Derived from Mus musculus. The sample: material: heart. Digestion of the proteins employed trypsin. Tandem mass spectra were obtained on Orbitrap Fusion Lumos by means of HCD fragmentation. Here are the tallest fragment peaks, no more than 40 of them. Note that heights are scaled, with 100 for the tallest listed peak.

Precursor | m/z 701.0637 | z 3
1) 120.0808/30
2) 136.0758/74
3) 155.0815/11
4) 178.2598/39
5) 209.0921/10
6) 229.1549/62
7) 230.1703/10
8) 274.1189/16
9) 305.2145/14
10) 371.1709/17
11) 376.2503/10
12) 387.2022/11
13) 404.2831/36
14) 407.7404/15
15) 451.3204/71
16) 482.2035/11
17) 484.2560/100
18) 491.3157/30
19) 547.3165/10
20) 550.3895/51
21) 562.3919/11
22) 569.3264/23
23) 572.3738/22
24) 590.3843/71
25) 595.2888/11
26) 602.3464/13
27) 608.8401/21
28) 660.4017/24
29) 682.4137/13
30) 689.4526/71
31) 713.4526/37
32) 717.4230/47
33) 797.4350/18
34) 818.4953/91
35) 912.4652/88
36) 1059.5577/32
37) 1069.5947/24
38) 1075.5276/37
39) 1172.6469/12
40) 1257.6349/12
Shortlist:
- (tmtpro)-TYIDDYVTLYVK(tmtpro) (99%)
Mods: a TMTpro tag on the N-terminus and a TMTpro tag on K12; Molecular formula: C87[13C]14H155N15[15N]4O28; Monoisotopic mass: 2100.1640 Da; Explained intensity: 34%; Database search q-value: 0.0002; Protein match: Beta-mannosidase (Manba, Q8K2I4); Location: 476-487; Taxon: Mus musculus; Order not shown by the fragments: T1-Y2, V7-L9
What each peak is: Y immonium (136.08), tag ion (305.21), y1+ (451.32), y2+ (550.39), b2+ (569.33), b3+ (682.41), y3+ (713.45), b4+ (797.44), b5+ (912.47), b6+ (1075.53), b8-H2O+ (1257.63)